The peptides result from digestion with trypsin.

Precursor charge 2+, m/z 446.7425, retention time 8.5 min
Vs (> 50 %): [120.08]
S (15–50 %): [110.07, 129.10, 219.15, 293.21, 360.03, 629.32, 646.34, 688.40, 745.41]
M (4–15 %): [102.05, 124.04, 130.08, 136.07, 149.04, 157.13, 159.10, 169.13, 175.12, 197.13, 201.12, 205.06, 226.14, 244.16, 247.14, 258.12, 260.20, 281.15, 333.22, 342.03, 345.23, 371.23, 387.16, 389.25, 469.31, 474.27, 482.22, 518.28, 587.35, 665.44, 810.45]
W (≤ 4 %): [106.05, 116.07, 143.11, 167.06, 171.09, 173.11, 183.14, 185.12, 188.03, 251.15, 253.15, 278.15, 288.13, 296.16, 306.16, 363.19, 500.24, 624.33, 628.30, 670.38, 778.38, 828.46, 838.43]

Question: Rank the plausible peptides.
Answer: FVQEELK [confident]

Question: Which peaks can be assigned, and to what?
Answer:
imm(F): 120.08
a2: 219.15
b2: 247.14
y2: 260.20
y3-H2O: 371.23
internal-QEEL: 500.24
y4: 518.28
y5-NH3: 629.32
y5: 646.34
y6: 745.41

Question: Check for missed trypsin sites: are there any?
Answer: No missed sites.

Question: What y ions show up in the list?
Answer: y2, y4, y5 and y6.

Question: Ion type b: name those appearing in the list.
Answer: b2.

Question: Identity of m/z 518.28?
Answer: m/z 518.28 is assigned as y4, that is, the last 4 residues (EELK), charge 1+.